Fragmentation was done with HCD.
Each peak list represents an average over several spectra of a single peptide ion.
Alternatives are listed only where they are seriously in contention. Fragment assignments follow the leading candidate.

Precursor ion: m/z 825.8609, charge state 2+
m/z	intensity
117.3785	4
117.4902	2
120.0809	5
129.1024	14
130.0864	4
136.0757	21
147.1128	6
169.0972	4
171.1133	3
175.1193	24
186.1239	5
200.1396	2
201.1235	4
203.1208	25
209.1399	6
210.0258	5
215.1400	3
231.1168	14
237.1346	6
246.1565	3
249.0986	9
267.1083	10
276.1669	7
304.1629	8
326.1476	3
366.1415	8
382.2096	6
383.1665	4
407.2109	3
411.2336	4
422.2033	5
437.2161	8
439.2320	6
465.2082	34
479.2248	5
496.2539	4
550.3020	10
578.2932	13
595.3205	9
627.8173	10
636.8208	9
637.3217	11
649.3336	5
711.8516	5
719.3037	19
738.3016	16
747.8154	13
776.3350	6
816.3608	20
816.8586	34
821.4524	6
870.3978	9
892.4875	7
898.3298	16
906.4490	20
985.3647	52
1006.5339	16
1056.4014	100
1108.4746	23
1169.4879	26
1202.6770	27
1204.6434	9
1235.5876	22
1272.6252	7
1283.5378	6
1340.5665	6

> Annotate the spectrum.
175.1193 = y_1, 276.1669 = y_2, 407.2109 = y_3, 738.3016 = y_6, 898.3298 = y_7, 985.3647 = y_8, 1056.4014 = y_9, 1169.4879 = y_10, 1283.5378 = y_11, 1340.5665 = y_12, 719.3037 = y_13++, 747.8154 = y_14++, 776.3350 = y_15++, 595.3205 = b_7, 465.2082 = b_6-NH3, 578.2932 = b_7-NH3, 649.3336 = b_8-NH3, 129.1024 = a_2, 186.1239 = a_3, 816.8586 = parent-H2O++, 326.1476 = int. GPGN, 382.2096 = int. PGNI

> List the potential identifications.
VGGPGNIASC(cam)GNC(cam)MTR
Match confidence: 99%
Lower-ranked matches: none close

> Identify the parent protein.
PTS system N-acetylmuramic acid-specific EIIBC component (murP, P77272), residues 17 to 32.

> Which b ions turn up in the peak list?
b7.

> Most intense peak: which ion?
It is y_9 at m/z 1056.4014: the last 9 residues (ASCGNCMTR), charge 1+.